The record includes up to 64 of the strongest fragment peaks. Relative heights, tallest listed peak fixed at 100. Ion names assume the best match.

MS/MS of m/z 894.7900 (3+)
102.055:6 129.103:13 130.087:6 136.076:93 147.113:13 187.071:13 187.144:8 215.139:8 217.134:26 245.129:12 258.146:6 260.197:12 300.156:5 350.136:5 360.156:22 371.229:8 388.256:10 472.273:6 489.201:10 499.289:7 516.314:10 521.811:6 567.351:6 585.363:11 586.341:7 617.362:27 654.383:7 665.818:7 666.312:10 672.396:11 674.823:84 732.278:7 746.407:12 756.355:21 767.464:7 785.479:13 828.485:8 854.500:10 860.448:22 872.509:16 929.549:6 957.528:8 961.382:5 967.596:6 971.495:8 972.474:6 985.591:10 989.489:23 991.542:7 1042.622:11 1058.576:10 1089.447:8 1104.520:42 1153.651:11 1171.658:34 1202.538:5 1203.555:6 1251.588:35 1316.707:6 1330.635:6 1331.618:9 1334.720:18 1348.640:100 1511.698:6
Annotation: imm. E = 102.055; y1-H2O = 129.103; y1-NH3 = 130.087; imm. Y = 136.076; y1 = 147.113; internal GE = 187.071; a2 = 187.144; b2 = 215.139; internal PF-CO = 217.134; internal PF = 245.129; internal EK = 258.146; y2 = 260.197; internal LGE = 300.156; internal GEY = 350.136; internal PFD = 360.156; y3-NH3 = 371.229; y3 = 388.256; b4 = 472.273; internal PFDE = 489.201; y4-NH3 = 499.289; y4 = 516.314; b10++ = 521.811; b5-H2O = 567.351; b5 = 585.363; y5 = 617.362; b6-H2O = 654.383; y11-H2O++ = 665.818; y11-NH3++ = 666.312; b6 = 672.396; y11++ = 674.823; y6 = 746.407; y12++ = 756.355; b7-H2O = 767.464; b7 = 785.479; b8-H2O = 854.500; y7 = 860.448; b8 = 872.509; b9 = 985.591; y8 = 989.489; b10 = 1042.622; y9 = 1104.520; b11-H2O = 1153.651; b11 = 1171.658; y10 = 1251.588; b12-H2O = 1316.707; y11-H2O = 1330.635; y11-NH3 = 1331.618; b12 = 1334.720; y11 = 1348.640; y12 = 1511.698
Assignment: ITEKLSLSLGEYPFDENETQQLK [0.99]
PTMs: none | Molecular formula: C119H188N28O42 | Precursor mass error: +1.7 ppm | Matched intensity: 90% | Backbone bonds with an ion: 20 of 22 | Order not fixed by the main ion series: I1-T2, E3-K4

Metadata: Experimental condition: run type: standard. The fragmentation method was HCD. Origin: chemical peptide synthesis.